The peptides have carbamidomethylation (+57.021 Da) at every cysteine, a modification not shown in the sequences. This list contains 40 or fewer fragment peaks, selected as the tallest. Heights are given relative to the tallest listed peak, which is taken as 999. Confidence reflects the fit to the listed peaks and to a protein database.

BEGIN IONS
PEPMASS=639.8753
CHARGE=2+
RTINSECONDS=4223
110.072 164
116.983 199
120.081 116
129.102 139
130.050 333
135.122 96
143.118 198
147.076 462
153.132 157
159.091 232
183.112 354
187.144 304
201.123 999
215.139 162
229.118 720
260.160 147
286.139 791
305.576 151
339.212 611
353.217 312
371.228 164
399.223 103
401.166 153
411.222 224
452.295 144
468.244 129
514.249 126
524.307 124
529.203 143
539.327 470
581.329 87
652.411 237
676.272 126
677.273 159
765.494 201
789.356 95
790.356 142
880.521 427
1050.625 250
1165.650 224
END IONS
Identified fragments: y1 +K[Label:13C(6)] at 153.132, y2 +W at 339.212, y3 +I at 452.295, y4 +S at 539.327, y5 +I at 652.411, y6 +L at 765.494, y7 +D at 880.521, y9 +GL at 1050.625, y10 +D at 1165.650, b2 +LD at 229.118, b3 +G at 286.139, b4 +L at 399.223, b5 +D at 514.249, y1-H2O at 135.122, a2 at 201.123, a4 at 371.228, int(DGLD) at 401.166, imm W at 159.091
Hits:
1. LDGLDLISIWK[Label:13C(6)], probability 99%
Formula: C54[13C]6H97N13O17 | Mass error: +2.6 ppm | Share of listed intensity explained: 59% | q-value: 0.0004

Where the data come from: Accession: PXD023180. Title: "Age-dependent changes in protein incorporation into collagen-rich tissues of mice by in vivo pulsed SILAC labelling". organism=Mus musculus. Sample details: treatment: pulsed SILAC heavy lysine diet. The digestion used trypsin. The method of fragmentation was HCD.